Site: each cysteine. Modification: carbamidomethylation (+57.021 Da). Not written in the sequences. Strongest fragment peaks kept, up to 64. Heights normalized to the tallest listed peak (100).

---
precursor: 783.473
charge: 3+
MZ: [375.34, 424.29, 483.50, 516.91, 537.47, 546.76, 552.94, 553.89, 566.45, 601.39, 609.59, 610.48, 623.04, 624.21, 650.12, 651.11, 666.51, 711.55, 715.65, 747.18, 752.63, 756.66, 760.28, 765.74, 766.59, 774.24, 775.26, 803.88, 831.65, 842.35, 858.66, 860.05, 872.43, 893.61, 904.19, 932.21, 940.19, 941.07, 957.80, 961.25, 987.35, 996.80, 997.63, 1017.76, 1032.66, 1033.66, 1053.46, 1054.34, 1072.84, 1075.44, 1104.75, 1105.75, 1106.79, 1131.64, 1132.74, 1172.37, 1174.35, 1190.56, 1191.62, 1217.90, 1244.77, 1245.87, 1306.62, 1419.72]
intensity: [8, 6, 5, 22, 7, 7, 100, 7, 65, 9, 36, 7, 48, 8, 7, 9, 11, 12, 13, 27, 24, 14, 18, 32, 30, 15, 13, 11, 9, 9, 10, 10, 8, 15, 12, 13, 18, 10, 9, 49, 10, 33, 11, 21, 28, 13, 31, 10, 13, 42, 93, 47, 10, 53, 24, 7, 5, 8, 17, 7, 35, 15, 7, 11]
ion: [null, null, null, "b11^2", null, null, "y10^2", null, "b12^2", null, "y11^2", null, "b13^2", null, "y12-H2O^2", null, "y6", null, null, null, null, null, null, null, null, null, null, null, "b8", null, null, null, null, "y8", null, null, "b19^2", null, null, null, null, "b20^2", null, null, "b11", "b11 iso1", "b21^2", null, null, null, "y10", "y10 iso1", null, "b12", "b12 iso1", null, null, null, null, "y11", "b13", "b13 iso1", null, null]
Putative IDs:
- (+26)-LLHGVTIASGGVLPNINPVLLPK (0.65)

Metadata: The specimen is from Arabidopsis thaliana. Protein cleavage by trypsin. Tandem mass spectra were obtained on LTQ Orbitrap Velos. Fragment m/z values are accurate only to about 0.5.